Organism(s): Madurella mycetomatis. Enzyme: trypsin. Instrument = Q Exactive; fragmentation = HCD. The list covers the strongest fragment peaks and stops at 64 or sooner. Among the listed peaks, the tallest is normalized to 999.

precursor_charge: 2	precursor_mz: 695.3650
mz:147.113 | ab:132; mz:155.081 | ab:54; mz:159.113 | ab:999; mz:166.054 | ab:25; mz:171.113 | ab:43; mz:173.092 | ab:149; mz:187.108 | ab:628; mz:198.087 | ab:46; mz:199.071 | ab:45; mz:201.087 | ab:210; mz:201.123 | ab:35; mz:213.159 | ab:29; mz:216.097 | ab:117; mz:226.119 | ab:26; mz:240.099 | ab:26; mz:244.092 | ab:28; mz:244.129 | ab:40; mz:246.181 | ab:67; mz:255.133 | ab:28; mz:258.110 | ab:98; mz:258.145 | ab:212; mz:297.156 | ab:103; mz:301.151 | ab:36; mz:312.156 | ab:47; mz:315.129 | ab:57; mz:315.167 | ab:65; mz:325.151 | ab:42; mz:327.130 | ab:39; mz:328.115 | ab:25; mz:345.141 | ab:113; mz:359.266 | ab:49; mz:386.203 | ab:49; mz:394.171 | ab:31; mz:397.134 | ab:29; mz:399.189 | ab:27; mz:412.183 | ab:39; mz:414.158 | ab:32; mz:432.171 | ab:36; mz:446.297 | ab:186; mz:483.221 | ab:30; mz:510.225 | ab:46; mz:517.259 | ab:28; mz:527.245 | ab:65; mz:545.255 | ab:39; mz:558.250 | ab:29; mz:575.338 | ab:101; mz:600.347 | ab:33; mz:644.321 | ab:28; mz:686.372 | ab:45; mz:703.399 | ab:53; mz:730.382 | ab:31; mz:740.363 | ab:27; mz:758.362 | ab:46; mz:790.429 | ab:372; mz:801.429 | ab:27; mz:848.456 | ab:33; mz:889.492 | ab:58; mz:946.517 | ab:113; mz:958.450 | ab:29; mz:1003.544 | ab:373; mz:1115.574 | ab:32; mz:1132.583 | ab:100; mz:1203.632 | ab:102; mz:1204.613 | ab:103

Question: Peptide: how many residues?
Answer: Peptide length = 14 residues.

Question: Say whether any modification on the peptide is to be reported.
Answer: The answer is no.

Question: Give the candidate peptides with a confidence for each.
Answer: SVAEGGVSQESLVK
Chance of being right: 0.99
Competing matches: none found

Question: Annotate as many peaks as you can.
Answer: y1+ = 147.11 | a2+ = 159.11 | int VA = 171.11 | int AE-CO = 173.09 | b2+ = 187.11 | int SQ-H2O = 198.09 | int AE = 201.09 | int SL = 201.12 | int LV = 213.16 | int SQ = 216.10 | int GVS-H2O = 226.12 | int QE-H2O = 240.10 | int EGG = 244.09 | int GVS = 244.13 | y2+ = 246.18 | int QE = 258.11 | b3+ = 258.15 | int VSQ-H2O = 297.16 | int GGVS = 301.15 | int AEGG = 315.13 | int VSQ = 315.17 | int SQE-H2O = 327.13 | int SQE = 345.14 | y3+ = 359.27 | int SQES = 432.17 | y4+ = 446.30 | b6-H2O+ = 483.22 | y5+ = 575.34 | y6+ = 703.40 | y7+ = 790.43 | y8+ = 889.49 | y9+ = 946.52 | y10+ = 1003.54 | y11+ = 1132.58 | y12+ = 1203.63

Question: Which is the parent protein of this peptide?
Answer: Cytochrome b-c1 complex subunit 2, mitochondrial (MMYC01_202011, A0A175WDA3), residues 359 to 372.

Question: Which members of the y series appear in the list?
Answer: y1, y2, y3, y4, y5, y6, y7, y8, y9, y10, y11 and y12.